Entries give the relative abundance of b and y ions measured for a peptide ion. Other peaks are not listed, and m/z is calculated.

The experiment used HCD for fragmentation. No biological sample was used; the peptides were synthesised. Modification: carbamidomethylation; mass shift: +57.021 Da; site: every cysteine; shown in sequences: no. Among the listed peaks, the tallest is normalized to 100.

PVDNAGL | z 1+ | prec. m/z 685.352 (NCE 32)
m/z=189.123, I=11 <y(2)>
m/z=197.128, I=46 <b(2)>
m/z=260.160, I=16 <y(3)>
m/z=312.155, I=92 <b(3)>
m/z=374.203, I=11 <y(4)>
m/z=426.198, I=94 <b(4)>
m/z=489.230, I=15 <y(5)>
m/z=497.235, I=100 <b(5)>
m/z=554.257, I=17 <b(6)>

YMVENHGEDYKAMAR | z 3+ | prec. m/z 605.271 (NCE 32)
m/z=175.119, I=9 <y(1)>
m/z=246.156, I=2 <y(2)>
m/z=288.668, I=3 <y(5)++>
m/z=295.111, I=25 <b(2)>
m/z=370.200, I=22 <y(6)++>
m/z=377.197, I=9 <y(3)>
m/z=427.713, I=3 <y(7)++>
m/z=448.234, I=35 <y(4)>
m/z=520.745, I=5 <y(9)++>
m/z=576.329, I=12 <y(5)>
m/z=589.275, I=28 <y(10)++>
m/z=646.296, I=30 <y(11)++>
m/z=710.817, I=28 <y(12)++>
m/z=739.392, I=13 <y(6)>
m/z=760.352, I=100 <y(13)++>
m/z=825.872, I=31 <y(14)++>
m/z=854.419, I=11 <y(7)>
m/z=983.461, I=8 <y(8)>
m/z=1040.483, I=36 <y(9)>
m/z=1075.415, I=11 <b(9)>
m/z=1177.542, I=5 <y(10)>
m/z=1291.585, I=2 <y(11)>

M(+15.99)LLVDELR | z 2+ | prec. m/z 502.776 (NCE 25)
m/z=175.119, I=3 <y(1)>
m/z=261.127, I=51 <b(2)>
m/z=288.203, I=11 <y(2)>
m/z=372.716, I=2 <y(6)++>
m/z=374.211, I=52 <b(3)>
m/z=417.246, I=9 <y(3)>
m/z=473.279, I=8 <b(4)>
m/z=532.273, I=42 <y(4)>
m/z=588.306, I=2 <b(5)>
m/z=631.341, I=89 <y(5)>
m/z=717.349, I=2 <b(6)>
m/z=744.425, I=100 <y(6)>
m/z=857.509, I=10 <y(7)>

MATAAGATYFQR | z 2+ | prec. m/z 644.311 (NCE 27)
m/z=175.119, I=4 <y(1)>
m/z=203.085, I=18 <b(2)>
m/z=303.178, I=3 <y(2)>
m/z=304.133, I=16 <b(3)>
m/z=375.170, I=8 <b(4)>
m/z=446.207, I=7 <b(5)>
m/z=450.246, I=8 <y(3)>
m/z=457.230, I=3 <y(8)++>
m/z=492.749, I=1 <y(9)++>
m/z=503.228, I=2 <b(6)>
m/z=543.272, I=4 <y(10)++>
m/z=574.265, I=1 <b(7)>
m/z=613.309, I=14 <y(4)>
m/z=714.357, I=28 <y(5)>
m/z=785.394, I=19 <y(6)>
m/z=842.416, I=100 <y(7)>
m/z=913.453, I=70 <y(8)>
m/z=984.490, I=30 <y(9)>
m/z=1085.537, I=21 <y(10)>
m/z=1156.575, I=5 <y(11)>

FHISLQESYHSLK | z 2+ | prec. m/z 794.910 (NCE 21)
m/z=285.135, I=100 <b(2)>
m/z=347.229, I=12 <y(3)>
m/z=398.219, I=62 <b(3)>
m/z=598.335, I=12 <b(5)>
m/z=652.846, I=12 <y(11)++>
m/z=721.375, I=38 <y(12)++>
m/z=721.857, I=38 <b(12)++>
m/z=726.393, I=12 <b(6)>
m/z=863.426, I=25 <y(7)>
m/z=991.484, I=25 <y(8)>
m/z=1104.568, I=12 <y(9)>
m/z=1191.600, I=88 <y(10)>
m/z=1304.684, I=75 <y(11)>